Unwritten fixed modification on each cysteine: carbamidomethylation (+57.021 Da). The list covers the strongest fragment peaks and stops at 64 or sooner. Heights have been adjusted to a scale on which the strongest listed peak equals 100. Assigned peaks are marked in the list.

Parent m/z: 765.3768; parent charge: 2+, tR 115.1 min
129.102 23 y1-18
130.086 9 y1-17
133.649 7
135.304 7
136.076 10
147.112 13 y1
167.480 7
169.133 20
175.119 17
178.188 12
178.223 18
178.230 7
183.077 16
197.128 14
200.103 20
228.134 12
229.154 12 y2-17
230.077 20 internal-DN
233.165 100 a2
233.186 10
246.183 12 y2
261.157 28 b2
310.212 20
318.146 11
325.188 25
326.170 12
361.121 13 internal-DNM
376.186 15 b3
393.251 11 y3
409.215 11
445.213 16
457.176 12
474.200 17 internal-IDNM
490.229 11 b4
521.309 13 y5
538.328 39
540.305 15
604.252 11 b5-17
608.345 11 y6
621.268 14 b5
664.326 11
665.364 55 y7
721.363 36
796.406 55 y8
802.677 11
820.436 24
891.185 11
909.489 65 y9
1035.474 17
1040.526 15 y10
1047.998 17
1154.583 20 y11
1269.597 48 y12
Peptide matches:
1. FIDNMLMGSGAFVK - 99%
Modifications: none
Matched intensity: 56%
Backbone bonds with an ion: 11 of 13
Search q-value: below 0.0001
Organism: Homo sapiens
Observed mass: 1528.739 Da
Order taken from the database: F1-I2, G10-A11

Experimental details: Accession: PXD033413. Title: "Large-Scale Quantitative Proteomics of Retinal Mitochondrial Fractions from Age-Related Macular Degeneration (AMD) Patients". This one is from Homo sapiens. Conditions of this sample: material: retinal pigment epithelium, organelle-enriched fraction; clinical group: early AMD (Minnesota Grading System stage 2). Digestion protease: trypsin. The measurements were made on Orbitrap Fusion Lumos.